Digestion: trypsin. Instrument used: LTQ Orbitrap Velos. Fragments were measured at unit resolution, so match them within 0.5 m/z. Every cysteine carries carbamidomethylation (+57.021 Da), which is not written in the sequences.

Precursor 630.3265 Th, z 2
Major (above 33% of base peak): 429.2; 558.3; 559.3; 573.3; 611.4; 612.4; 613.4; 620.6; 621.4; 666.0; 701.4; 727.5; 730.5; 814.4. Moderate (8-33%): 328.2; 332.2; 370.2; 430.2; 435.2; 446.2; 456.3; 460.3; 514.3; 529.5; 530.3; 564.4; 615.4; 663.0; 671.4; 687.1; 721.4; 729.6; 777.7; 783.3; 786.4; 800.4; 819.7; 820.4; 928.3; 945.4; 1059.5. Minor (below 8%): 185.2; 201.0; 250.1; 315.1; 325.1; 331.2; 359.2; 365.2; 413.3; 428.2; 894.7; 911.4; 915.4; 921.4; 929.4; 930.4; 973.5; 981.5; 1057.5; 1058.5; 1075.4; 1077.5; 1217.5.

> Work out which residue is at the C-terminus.
R (arginine).

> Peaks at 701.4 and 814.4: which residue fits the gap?
The peaks are 113.0 apart, matching leucine or isoleucine (L/I) with residue mass 113.1.

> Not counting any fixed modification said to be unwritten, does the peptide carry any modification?
Yes, it bears a heavy SILAC label on R10.

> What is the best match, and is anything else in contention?
1. AENMIQLQFR[Label:13C(6)15N(4)] [99%]

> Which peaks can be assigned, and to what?
- y1, 185.2
- y2, 332.2
- y3, 460.3
- y4, 573.3
- y5, 701.4
- y6, 814.4
- y7, 945.4
- y8, 1059.5
- y8(2+), 530.3
- b2, 201.0
- b4, 446.2
- b7, 800.4
- b9, 1075.4
- b4-H2O, 428.2
- b4-NH3, 429.2
- b7-NH3, 783.3
- b8-NH3, 911.4
- b9-H2O, 1057.5
- b4-NH3 isotope, 430.2

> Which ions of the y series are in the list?
y1, y2, y3, y4, y5, y6, y7 and y8.